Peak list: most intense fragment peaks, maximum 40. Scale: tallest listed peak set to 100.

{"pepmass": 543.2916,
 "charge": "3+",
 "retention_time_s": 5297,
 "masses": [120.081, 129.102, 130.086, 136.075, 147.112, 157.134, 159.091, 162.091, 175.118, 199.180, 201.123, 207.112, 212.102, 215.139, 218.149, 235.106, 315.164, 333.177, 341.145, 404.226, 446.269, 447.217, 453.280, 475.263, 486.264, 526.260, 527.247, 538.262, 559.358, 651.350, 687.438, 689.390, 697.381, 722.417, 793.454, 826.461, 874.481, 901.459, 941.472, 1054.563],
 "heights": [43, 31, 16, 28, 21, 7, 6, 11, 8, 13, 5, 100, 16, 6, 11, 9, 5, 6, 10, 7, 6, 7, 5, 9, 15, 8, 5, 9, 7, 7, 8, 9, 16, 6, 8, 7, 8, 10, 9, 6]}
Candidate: SFPNKIDHTIAWAK [confident]
Molecular formula: C76H114N20O20; Mass error: +0.7 ppm; Source protein: Ubiquitin-activating enzyme E1 1 (UBA1, P22515); Measured neutral mass: 1626.853 Da
Peak identities:
147.112 → y1
218.149 → y2
404.226 → y3
475.263 → y4
689.390 → y6
826.461 → y7
941.472 → y8
1054.563 → y9
697.381 → y12 2+
235.106 → b2
129.102 → y1-H2O
130.086 → y1-NH3
201.123 → y2-NH3
207.112 → a2
212.102 → PN internal
215.139 → TI internal
453.280 → PNKI internal
120.081 → imm. F
159.091 → imm. W

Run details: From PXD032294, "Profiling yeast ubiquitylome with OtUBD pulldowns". The biological material was derived from Saccharomyces cerevisiae. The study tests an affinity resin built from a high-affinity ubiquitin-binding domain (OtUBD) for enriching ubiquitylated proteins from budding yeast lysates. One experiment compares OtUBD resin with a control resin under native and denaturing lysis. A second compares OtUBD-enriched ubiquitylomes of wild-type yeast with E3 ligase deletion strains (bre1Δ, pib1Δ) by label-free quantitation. Sample details: material: whole cell lysate, affinity pulldown eluate; medium: YPD; time: mid-exponential phase. Digestion of the proteins employed trypsin. Tandem mass spectra were obtained on Q Exactive.